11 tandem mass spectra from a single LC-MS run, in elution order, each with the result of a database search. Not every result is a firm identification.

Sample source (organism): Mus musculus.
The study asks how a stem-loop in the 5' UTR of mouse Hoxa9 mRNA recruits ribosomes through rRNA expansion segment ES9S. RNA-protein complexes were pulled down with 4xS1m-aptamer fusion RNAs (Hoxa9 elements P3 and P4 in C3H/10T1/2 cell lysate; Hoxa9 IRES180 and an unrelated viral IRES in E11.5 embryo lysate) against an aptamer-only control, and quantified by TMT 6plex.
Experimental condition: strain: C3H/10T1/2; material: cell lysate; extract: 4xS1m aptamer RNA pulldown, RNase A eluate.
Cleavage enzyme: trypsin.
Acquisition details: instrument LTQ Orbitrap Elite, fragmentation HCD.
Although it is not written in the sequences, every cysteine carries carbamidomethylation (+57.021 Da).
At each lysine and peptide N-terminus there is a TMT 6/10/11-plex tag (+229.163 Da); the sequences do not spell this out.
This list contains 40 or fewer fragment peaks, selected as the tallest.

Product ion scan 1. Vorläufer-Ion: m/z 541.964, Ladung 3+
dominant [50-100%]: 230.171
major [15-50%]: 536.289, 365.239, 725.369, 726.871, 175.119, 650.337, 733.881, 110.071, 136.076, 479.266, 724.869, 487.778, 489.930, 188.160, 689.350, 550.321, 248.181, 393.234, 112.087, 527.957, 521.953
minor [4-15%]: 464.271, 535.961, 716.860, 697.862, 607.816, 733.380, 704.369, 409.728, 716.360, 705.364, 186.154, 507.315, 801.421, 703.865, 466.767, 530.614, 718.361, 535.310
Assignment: no confident match
Neutral mass: 1622.870 Da

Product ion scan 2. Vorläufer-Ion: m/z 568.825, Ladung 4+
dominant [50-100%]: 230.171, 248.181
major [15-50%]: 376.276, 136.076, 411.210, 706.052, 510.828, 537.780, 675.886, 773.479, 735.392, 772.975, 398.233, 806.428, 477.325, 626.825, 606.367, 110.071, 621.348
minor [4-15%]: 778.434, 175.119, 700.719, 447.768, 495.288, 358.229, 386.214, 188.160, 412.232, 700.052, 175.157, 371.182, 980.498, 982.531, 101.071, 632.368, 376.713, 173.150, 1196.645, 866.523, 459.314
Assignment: none found
Neutral mass: 2271.271 Da

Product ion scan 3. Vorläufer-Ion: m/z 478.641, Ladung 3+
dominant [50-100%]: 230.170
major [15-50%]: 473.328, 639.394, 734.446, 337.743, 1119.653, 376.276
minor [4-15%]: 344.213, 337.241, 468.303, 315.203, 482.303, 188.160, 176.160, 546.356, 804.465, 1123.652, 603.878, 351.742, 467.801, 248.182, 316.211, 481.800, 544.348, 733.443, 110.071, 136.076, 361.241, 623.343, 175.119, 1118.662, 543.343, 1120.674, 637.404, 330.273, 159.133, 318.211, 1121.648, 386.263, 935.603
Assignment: unassigned
Neutral mass: 1432.901 Da

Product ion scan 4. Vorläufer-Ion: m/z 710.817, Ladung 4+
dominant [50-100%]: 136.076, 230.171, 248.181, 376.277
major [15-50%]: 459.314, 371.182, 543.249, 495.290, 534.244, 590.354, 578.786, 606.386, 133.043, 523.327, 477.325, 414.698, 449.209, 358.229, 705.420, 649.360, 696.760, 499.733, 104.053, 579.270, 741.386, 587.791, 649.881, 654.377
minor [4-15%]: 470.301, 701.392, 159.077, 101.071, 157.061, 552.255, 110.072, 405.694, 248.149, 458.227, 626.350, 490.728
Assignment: unidentified
Neutral mass: 2839.239 Da

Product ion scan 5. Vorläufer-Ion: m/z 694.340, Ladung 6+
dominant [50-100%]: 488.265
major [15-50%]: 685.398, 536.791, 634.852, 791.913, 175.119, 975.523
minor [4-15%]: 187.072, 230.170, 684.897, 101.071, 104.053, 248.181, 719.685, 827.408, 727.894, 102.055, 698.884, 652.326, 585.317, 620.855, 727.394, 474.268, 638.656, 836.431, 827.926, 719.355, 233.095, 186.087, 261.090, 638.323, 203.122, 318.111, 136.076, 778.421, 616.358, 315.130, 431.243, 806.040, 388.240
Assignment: RPQYSNPPVQGEVMEGADNQGAGEQGRPVRQNM[+15.9949]YR
Match probability: 45%
Next best: RPQYSNPPVQGEVM[+15.9949]EGADNQGAGEQGRPVRQNMYR, 45%
Protein: Y-box-binding protein 1 (Ybx1, P62960)
Neutral mass: 4159.996 Da
Fragment assignments for the first candidate: y1 175.119 | b5(2+) 431.243 | b6 975.523 | b6(2+) 488.265 | b7(2+) 536.791 | b8(2+) 585.317 | b9(2+) 634.852 | b10(2+) 698.884 | b11(2+) 727.394 | b12(2+) 791.913 | y10-NH3(2+) 638.323 | QG internal 186.087 | GE internal 187.072 | ME-CO internal 233.095 | ME internal 261.090 | QGE internal 315.130 | MEG internal 318.111 | imm. Q 101.071 | imm. E 102.055 | imm. M 104.053 | imm. Y 136.076 | whole tag 230.170 | b11(2+) 13C 727.894

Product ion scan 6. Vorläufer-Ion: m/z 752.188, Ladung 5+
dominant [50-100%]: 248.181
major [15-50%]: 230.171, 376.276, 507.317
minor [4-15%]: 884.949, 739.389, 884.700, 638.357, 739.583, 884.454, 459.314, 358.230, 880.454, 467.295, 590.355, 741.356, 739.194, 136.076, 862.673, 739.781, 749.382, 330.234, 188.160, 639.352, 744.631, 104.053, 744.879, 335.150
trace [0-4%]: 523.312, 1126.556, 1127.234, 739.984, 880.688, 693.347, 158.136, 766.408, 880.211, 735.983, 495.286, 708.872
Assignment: unidentified
Neutral mass: 3755.904 Da

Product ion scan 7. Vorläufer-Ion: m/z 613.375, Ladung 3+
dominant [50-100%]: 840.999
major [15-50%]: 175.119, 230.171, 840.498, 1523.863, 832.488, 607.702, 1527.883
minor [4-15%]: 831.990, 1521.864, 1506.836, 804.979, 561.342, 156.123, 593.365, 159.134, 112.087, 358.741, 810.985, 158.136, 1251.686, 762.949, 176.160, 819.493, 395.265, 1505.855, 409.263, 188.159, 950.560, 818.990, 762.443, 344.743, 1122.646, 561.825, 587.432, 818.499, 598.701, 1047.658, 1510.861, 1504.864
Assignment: unknown
Neutral mass: 1837.103 Da

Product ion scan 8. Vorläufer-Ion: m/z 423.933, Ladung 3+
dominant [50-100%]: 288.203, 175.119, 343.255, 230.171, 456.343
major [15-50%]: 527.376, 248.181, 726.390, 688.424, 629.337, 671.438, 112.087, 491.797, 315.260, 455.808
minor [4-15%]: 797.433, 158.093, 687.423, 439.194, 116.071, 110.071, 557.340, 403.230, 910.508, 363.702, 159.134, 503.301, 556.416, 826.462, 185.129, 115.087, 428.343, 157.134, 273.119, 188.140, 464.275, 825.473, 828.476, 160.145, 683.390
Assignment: LLAPSRDIR
Match probability: 95%
Mods: only the fixed ones
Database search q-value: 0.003
Protein: Putative helicase MOV-10 (Mov10, P23249)
Neutral mass: 1268.777 Da
Fragment assignments: y1 175.119 | y2 288.203 | y3 403.230 | y8(2+) 464.275 | b1 343.255 | b2 456.343 | b3 527.376 | b7(2+) 491.797 | y1-NH3 158.093 | y5-NH3 629.337 | y6-NH3 726.390 | y6-NH3(2+) 363.702 | y7-NH3 797.433 | y8-NH3 910.508 | a1 315.260 | a2 428.343 | LA-CO internal 157.134 | LA internal 185.129 | imm. R-NH3 112.087 | whole tag 230.171

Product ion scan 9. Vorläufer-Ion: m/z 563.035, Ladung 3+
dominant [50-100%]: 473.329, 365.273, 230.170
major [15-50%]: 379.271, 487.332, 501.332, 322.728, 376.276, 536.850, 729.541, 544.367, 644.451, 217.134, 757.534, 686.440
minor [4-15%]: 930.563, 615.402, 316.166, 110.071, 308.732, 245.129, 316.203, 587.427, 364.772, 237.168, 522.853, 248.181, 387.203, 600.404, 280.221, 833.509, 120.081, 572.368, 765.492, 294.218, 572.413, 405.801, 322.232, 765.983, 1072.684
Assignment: KGVRTVDPK
Match probability: 25%
Neutral mass: 1686.083 Da
Fragment assignments: y1 376.276 | y2 473.329 | y2(2+) 237.168 | b1 587.427 | b1(2+) 294.218 | b2 644.451 | b2(2+) 322.728 | whole tag 230.170

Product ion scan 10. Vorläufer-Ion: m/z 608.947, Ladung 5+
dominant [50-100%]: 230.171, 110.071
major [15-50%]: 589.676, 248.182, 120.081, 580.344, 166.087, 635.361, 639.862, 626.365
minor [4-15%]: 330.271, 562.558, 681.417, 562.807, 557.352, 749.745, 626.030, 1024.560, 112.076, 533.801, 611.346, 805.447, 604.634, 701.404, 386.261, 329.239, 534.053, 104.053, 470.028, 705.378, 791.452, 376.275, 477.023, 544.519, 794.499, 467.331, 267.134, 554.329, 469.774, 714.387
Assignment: no confident match
Neutral mass: 3039.699 Da

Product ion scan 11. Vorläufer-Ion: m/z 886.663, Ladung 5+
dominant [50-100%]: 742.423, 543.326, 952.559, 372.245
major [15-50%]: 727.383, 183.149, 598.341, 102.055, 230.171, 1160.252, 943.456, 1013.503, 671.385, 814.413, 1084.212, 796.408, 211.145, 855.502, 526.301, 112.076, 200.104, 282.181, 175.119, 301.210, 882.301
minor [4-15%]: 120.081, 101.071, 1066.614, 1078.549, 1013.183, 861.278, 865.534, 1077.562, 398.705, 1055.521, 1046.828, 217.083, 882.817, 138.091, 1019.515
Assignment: AAPEESEAQAEGCSEERTYKELLVNLNPIAQPLASR
Match probability: 90%
Mods: only the fixed ones
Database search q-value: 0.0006
Protein: H/ACA ribonucleoprotein complex subunit 2 (Nhp2, Q9CRB2)
Neutral mass: 4428.279 Da
Fragment assignments: y1 175.119 | y5 543.326 | y6 671.385 | y7 742.423 | y8 855.502 | y9 952.559 | b1 301.210 | b2 372.245 | b4 598.341 | b5 727.383 | b6 814.413 | b7 943.456 | b25(3+) 1084.212 | y5-NH3 526.301 | b6-H2O 796.408 | PI-CO internal 183.149 | AQ internal 200.104 | PI internal 211.145 | ES internal 217.083 | PIA internal 282.181 | imm. Q 101.071 | imm. E 102.055 | whole tag 230.171